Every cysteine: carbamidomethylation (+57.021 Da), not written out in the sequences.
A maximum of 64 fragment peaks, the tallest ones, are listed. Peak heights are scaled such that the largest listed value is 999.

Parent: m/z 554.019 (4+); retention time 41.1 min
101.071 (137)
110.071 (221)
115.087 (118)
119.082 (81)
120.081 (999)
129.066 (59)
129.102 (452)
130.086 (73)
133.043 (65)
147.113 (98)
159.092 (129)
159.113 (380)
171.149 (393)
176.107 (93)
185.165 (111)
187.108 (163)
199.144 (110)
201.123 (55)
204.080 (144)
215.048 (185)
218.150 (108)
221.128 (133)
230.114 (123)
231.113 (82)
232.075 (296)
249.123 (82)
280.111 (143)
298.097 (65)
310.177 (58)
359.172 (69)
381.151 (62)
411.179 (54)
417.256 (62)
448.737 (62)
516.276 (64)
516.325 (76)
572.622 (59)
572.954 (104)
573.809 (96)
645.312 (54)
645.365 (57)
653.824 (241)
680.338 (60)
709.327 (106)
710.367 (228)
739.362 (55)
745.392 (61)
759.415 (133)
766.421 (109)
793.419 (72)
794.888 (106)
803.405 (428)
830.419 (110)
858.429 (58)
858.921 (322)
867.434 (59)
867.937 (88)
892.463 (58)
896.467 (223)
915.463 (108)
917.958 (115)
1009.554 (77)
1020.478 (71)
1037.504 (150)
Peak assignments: {"147.11": "y1", "417.26": "y3", "516.33": "y4", "645.37": "y5", "759.42": "y6", "896.47": "y7", "448.74": "y7(2+)", "1009.55": "y8", "573.81": "y9(2+)", "653.82": "y10(2+)", "710.37": "y11(2+)", "803.41": "y12(2+)", "867.43": "y13(2+)", "917.96": "y14(2+)", "232.08": "b2", "129.10": "y1-18", "130.09": "y1-17", "645.31": "y10-17(2+)", "794.89": "y12-17(2+)", "858.43": "y13-18(2+)", "858.92": "y13-17(2+)", "204.08": "a2", "221.13": "internal-FT-28", "230.11": "internal-TQ", "231.11": "internal-FT-18", "249.12": "internal-FT", "298.10": "internal-CH", "381.15": "internal-HNE", "411.18": "internal-LCH", "101.07": "Imm-Q", "110.07": "Imm-H", "120.08": "Imm-F", "133.04": "Imm-C(cam)", "159.09": "Imm-W", "867.94": "y13(2+)+i"}
First choice: ACFTQWLCHLHNEVNRK
ID confidence: 99%
Modifications: only the fixed ones
Backbone bonds with an ion: 14 of 16
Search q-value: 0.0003

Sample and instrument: Sample source (organism): Homo sapiens. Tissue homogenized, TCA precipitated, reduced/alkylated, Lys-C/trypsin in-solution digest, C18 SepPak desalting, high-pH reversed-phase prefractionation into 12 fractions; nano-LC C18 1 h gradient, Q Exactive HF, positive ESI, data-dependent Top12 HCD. Conditions of this sample: material: right atrium biopsy; clinical group: mitral valve regurgitation; fraction: 6. The proteins had been digested by trypsin. Precursor fragmentation: HCD.